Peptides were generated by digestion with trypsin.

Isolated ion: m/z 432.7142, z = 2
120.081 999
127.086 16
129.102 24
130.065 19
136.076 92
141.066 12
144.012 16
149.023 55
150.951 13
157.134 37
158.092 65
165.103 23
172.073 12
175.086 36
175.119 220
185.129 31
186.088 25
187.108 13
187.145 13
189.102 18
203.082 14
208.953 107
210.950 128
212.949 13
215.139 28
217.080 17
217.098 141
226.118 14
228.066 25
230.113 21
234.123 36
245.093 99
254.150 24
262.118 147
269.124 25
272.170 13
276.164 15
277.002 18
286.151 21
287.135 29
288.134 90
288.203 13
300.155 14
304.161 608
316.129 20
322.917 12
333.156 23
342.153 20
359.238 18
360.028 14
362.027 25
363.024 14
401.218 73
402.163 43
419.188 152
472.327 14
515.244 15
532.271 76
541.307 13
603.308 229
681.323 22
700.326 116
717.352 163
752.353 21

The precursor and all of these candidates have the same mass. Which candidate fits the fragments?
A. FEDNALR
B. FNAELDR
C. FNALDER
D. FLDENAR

Answer: C
b and y ions matched in the spectrum: 4 for A, 6 for B, 8 for C and 2 for D.

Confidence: 99%
Annotated peaks: 120.081 -> F immonium; 304.161 -> y2+; 603.308 -> y5+; 175.119 -> y1+; 717.352 -> y6+; 419.188 -> y3+; 262.118 -> b2+; 700.326 -> y6-NH3+; 245.093 -> b2-NH3+; 532.271 -> y4+; 158.092 -> y1-NH3+; 402.163 -> y3-NH3+; 157.134 -> AL-CO internal; 234.123 -> a2+; 185.129 -> AL internal; 287.135 -> y2-NH3+; 186.088 -> NA internal; 333.156 -> b3+; 286.151 -> y2-H2O+; 316.129 -> b3-NH3+; 515.244 -> y4-NH3+; 300.155 -> ALD internal